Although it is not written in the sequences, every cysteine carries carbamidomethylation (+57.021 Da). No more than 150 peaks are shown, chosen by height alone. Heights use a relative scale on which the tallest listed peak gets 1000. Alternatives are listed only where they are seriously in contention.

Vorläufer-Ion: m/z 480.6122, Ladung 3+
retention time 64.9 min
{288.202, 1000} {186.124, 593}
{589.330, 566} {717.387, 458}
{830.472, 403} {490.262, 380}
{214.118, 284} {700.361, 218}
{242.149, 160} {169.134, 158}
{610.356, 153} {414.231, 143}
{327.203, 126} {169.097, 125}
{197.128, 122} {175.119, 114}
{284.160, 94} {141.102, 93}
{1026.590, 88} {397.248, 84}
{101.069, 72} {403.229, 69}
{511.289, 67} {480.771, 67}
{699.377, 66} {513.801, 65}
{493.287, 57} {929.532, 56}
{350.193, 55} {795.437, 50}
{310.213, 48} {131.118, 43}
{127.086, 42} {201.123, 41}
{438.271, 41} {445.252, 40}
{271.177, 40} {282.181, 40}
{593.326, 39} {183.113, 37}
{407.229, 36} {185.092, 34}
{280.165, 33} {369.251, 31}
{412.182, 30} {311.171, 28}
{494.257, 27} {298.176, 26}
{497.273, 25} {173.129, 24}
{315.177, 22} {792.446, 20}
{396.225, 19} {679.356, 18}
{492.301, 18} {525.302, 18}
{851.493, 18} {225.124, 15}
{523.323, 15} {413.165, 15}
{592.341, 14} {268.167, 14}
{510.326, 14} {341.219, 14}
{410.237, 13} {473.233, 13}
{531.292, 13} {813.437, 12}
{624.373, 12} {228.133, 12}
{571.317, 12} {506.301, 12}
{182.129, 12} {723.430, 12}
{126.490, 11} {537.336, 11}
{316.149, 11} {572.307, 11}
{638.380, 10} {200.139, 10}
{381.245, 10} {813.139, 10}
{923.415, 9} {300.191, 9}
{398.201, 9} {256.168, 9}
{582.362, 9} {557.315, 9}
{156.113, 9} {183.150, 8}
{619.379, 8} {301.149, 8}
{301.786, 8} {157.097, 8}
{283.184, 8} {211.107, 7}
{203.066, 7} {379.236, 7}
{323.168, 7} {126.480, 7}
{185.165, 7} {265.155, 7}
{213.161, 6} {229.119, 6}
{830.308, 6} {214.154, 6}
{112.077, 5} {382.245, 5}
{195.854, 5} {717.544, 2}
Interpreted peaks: [(175.119, "y1"), (288.202, "y2"), (403.229, "y3"), (490.262, "y4"), (589.330, "y5"), (717.387, "y6"), (830.472, "y7"), (929.532, "y8"), (1026.590, "y9"), (513.801, "y9^2"), (557.315, "y10^2"), (214.118, "b2"), (327.203, "b3"), (414.231, "b4"), (511.289, "b5"), (610.356, "b6"), (851.493, "b8"), (271.177, "y2-17"), (473.233, "y4-17"), (571.317, "y5-18"), (572.307, "y5-17"), (699.377, "y6-18"), (700.361, "y6-17"), (350.193, "y6-18^2"), (813.437, "y7-17"), (407.229, "y7-17^2"), (396.225, "b4-18"), (494.257, "b5-17"), (592.341, "b6-18"), (593.326, "b6-17"), (186.124, "a2"), (582.362, "a6"), (157.097, "int SP-28"), (169.134, "int PV-28"), (173.129, "int IS-28"), (183.113, "int IS-18"), (185.092, "int SP"), (185.165, "int VI-28"), (197.128, "int PV"), (200.139, "int QV-28"), (201.123, "int IS"), (203.066, "int SD"), (213.161, "int VI"), (214.154, "int LQ-28"), (228.133, "int QV"), (229.119, "int DL"), (242.149, "int LQ"), (280.165, "int ISP-18"), (282.181, "int VIS-18"), (284.160, "int SPV"), (298.176, "int ISP"), (300.191, "int VIS"), (310.213, "int PVL"), (316.149, "int SDL"), (341.219, "int VLQ"), (438.271, "int PVLQ"), (537.336, "int PVLQV"), (624.373, "int PVLQVS"), (101.069, "imm(Q)"), (283.184, "int VIS-18 isotope")]
ID: NVISPVLQVSDLR (secure)
PTMs: none | Formula: C63H110N18O20 | Error: +0.3 ppm | Explained intensity: 85% | Backbone bonds with an ion: 11 of 12 | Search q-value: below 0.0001 | From protein: SLY1 protein (SMACR_07829, A0A8S8ZNL5) | Residues: 63-75 | Precursor neutral mass: 1438.815 Da | Order not shown by the fragments: N1-V2

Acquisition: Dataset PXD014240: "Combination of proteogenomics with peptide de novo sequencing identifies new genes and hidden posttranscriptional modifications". The sample under study is from Sordaria macrospora. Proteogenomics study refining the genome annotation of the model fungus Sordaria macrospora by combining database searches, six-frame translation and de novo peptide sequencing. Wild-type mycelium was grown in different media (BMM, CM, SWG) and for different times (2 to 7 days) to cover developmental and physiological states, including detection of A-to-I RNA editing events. Sample details: strain: R19027 (wild type); genotype: wild type; genome: PRJNA391581; material: mycelium; time: 7 days; medium: BMM liquid medium; method: trypsin digestion, pH 8. For digestion, trypsin was used.